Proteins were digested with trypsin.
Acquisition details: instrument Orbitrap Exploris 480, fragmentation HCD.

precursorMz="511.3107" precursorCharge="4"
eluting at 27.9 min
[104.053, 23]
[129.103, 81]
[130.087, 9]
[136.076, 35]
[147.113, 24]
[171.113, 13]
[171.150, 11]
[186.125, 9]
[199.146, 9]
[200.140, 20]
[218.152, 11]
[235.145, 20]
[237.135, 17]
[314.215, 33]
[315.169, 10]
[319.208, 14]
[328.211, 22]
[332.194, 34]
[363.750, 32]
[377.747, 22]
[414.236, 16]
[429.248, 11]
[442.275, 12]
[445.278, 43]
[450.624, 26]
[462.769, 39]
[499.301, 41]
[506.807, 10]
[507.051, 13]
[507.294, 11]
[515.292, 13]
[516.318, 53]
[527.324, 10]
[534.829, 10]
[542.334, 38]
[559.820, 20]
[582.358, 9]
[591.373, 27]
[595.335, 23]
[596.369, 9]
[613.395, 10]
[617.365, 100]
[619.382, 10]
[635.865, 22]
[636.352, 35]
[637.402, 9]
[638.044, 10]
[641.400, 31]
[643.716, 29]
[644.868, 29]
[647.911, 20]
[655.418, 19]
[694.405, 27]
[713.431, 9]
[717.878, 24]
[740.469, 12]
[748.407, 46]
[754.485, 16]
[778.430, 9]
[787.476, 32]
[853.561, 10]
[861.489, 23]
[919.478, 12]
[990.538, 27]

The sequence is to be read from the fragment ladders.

The uncharged mass of the precursor at m/z 511.3107 (4+) is 2041.214 Da.

y series, C-terminal end first, starting from the mass of water plus a proton (19.018):
y1 147.113: +128.095 = K
y2 218.152: +71.039 = A
y3 332.194: +114.042 = N
y4 445.278: +113.084 = L/I
y5 516.318: +71.040 = A
y6 617.365: +101.047 = T
y7 748.407: +131.042 = M
y8 861.489: +113.082 = L/I
y9 990.538: +129.049 = E
Going from the last y ion to the whole peptide (MH+): 1051.68 = a stretch of undetermined residues

The b series goes from the N-terminus, and its starting value is a proton (1.007):
b2 171.113: +170.106 = a gap (could be A + V, or G + L/I, in either order)
b4 414.236: +243.123 = a gap (could be D + K, or R + S, in either order)
b5 542.334: +128.098 = K
b6 655.418: +113.084 = L/I
b7 754.485: +99.067 = V
b8 853.561: +99.076 = V

Between the cleavages of b 853.561 and y 990.538, by the precursor mass: 199.13 = a gap (could be A + K, in either order)

These singly charged ions give only part of the sequence: (170.106 Da)(243.123 Da)KLVV(199.13 Da)ELMTALNAK. L is written for L/I.

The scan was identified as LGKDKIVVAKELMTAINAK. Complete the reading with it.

Gap 170.106 -> LG (170.106)
Gap 243.123 -> KD (243.122)
Gap 199.13 -> AK (199.132)
Total: 2041.197 Da calculated, 2041.214 Da from the precursor.

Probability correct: 0.99
Peak identities:
617.365,y6
129.103,y1-H2O
516.318,y5
748.407,y7
445.278,y4
542.334,b5
636.352,y12-NH3++
332.194,y3
644.868,y12++
643.716,y18+++
694.405,y13++
990.538,y9
591.373,b11++
147.113,y1
861.489,y8
104.053,imm. M
595.335,y11++
328.211,b6++
635.865,y12-H2O++
377.747,b7++
559.820,y10++
647.911,b12++
200.140,y2-H2O
655.418,b6
414.236,b4
754.485,b7
319.208,b6-H2O++
171.113,b2
507.051,prec-NH3++++
171.150,internal-VV-CO
218.152,y2
429.248,internal-GKDK
853.561,b8
506.807,prec-H2O++++
315.169,y3-NH3
186.125,internal-GK
713.431,b13++
637.402,b6-H2O
130.087,y1-NH3
582.358,b11-H2O++
199.146,internal-VV